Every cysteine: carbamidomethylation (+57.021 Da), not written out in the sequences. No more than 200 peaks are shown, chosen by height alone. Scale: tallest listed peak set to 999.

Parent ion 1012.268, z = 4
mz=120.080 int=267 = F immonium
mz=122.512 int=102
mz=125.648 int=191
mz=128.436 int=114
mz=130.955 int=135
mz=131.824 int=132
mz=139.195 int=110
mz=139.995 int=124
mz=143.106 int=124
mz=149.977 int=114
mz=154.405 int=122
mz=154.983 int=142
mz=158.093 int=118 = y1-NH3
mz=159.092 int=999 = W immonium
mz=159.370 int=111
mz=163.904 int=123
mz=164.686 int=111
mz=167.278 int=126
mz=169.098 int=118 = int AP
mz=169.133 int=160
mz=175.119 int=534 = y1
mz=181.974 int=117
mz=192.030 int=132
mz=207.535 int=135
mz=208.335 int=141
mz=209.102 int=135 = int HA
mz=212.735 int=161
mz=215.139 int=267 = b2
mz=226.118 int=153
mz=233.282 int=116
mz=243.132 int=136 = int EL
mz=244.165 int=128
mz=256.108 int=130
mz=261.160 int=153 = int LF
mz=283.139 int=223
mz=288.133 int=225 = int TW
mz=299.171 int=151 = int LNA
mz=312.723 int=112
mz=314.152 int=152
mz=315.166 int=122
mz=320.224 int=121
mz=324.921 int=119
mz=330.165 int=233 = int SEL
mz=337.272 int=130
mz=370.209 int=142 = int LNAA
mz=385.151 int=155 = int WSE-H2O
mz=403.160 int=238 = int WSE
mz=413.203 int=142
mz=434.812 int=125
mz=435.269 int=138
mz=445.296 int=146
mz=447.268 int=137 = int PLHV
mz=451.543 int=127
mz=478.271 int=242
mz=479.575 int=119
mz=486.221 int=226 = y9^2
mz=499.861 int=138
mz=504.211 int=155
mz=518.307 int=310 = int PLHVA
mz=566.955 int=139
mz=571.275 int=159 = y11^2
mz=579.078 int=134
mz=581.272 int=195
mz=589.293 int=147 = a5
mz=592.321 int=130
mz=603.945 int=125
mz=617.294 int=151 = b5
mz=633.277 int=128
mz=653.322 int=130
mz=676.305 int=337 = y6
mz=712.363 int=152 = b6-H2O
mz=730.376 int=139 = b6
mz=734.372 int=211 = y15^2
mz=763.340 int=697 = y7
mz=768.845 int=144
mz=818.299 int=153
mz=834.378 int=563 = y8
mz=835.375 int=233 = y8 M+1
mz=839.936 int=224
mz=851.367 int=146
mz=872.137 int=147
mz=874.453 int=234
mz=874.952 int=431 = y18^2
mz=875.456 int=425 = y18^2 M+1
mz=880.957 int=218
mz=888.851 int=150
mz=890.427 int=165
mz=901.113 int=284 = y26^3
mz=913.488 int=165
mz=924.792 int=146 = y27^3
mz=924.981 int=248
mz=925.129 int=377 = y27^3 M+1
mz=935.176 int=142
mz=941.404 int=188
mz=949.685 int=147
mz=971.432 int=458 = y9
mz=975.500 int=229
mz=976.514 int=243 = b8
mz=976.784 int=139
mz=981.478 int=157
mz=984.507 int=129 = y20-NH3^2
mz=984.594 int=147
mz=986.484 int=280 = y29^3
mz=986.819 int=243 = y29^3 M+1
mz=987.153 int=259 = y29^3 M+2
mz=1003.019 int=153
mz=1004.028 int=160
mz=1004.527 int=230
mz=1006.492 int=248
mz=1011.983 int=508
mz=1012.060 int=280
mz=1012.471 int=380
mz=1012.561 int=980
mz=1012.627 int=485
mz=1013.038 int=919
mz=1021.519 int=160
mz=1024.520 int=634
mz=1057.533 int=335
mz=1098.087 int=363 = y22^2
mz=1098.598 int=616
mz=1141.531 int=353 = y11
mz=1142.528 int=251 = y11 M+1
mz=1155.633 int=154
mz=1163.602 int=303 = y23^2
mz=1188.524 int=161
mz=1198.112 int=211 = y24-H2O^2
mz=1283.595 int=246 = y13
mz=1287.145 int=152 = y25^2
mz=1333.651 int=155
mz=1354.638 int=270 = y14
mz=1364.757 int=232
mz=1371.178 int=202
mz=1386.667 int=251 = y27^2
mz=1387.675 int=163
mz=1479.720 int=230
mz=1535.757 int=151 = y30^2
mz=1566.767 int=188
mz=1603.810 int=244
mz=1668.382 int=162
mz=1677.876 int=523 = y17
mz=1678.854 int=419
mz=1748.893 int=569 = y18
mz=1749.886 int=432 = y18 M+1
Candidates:
1. LTWSELFVLNAAQCSMPLHVAPLLAAAGLHASPMSADR (99%)
PTMs: only the fixed ones
Elemental formula: C180H285N49O51S3
Calculated mass: 4045.0376 Da
Observed mass: 4045.043 Da
Order not fixed by the main ion series: L1-T2, W3-E5, F7-V8, N10-A11, C14-S15, P17-V20, P22-L23, G28-L29, P33-D37

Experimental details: Taxon: Homo sapiens. Sample details: clinical group: histologically normal; time: fetal; material: testis; extract: basic reversed-phase peptide fractionation; method: basic reversed-phase fractionation, LTQ Orbitrap Elite; fraction: 03. Proteins were subjected to digestion with trypsin. Fragmentation was carried out by HCD.